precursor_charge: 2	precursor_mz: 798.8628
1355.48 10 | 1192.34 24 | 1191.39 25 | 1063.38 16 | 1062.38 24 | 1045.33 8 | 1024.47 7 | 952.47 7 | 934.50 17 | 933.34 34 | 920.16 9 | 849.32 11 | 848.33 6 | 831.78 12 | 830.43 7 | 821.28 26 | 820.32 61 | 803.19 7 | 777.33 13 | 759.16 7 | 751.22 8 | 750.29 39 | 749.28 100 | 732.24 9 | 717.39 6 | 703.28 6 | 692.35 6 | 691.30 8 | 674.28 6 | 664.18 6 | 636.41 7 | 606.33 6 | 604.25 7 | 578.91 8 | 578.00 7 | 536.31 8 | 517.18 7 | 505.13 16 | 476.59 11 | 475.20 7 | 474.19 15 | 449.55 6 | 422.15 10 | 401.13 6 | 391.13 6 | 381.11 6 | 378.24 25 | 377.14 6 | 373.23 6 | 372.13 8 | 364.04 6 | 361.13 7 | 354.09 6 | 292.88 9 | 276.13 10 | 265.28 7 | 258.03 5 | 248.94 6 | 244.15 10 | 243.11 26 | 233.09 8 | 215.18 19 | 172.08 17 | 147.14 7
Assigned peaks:
y6	749.28
y7	820.32
y6 M+1	750.29
y8	933.34
y7 M+1	821.28
b4	243.11
y10	1191.39
a5	378.24
y9	1062.38
y10 M+1	1192.34
a4	215.18
b3	172.08
y8 M+1	934.50
y4	505.13
y9 M+1	1063.38
b8	777.33
y2	276.13
y6-NH3	732.24
y9-NH3	1045.33
b8-H2O	759.16
b6-H2O	517.18
y7-NH3	803.19
y1	147.14
b9-H2O	830.43
b7	664.18
y3	391.13
b9	848.33
y2-H2O	258.03
Top hit: GGGAYEELAPFNDEK, 99%
Monoisotopic mass: 1595.7104 Da
Precursor error: +0.4 ppm
Intensity explained: 67%
Taxon: Filifactor alocis
Observed mass: 1595.711 Da

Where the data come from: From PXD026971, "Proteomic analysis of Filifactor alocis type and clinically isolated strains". Species of origin: Filifactor alocis. Sample conditions: material: cells; medium: fastidious anaerobe agar; time: 3 days; extract: tryptic digest (PreOmics iST). Protease: trypsin. Acquired on Orbitrap Fusion with HCD. Low-resolution MS/MS; allow 0.5 m/z on fragment masses.